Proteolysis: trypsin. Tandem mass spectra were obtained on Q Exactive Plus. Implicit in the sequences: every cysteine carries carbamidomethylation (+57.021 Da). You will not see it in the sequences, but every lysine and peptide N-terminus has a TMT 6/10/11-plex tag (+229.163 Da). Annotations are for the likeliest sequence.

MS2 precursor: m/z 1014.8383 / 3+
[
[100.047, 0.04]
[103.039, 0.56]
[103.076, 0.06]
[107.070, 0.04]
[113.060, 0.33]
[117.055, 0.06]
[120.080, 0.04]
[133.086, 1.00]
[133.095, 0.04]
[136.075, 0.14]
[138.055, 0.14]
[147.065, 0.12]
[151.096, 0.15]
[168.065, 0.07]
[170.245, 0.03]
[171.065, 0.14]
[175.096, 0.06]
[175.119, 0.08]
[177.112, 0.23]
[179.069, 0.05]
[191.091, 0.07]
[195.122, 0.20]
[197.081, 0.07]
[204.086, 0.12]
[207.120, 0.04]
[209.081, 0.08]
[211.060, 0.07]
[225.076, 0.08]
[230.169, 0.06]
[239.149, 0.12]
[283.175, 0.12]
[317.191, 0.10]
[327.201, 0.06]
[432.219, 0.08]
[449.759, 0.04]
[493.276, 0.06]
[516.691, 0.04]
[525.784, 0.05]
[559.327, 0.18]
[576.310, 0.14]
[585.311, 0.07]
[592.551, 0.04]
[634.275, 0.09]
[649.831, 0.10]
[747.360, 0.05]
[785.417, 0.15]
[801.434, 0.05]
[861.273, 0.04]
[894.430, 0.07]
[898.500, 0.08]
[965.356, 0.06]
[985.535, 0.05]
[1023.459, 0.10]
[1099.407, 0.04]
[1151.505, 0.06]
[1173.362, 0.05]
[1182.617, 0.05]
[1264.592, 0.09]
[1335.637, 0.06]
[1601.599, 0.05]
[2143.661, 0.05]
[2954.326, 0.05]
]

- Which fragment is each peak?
    120.080 imm(F)
  136.075 imm(Y)
  175.119 y1
  230.169 cleaved tag
  317.191 y3
  432.219 y4
  559.327 b3
  634.275 y6
  747.360 y7
  785.417 b5
  894.430 y8
  898.500 b6
  985.535 b7
  1023.459 y9
  1151.505 y10
  1264.592 y11
  1335.637 y12

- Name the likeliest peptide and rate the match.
  TLDPELSTTEYVEALQEFISDDAAR
How sure: 99%
Also possible: n/a

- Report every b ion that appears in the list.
  b3, b5, b6 and b7.

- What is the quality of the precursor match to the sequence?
  The calculated value is m/z 1014.8379, and the resulting error is +0.4 ppm.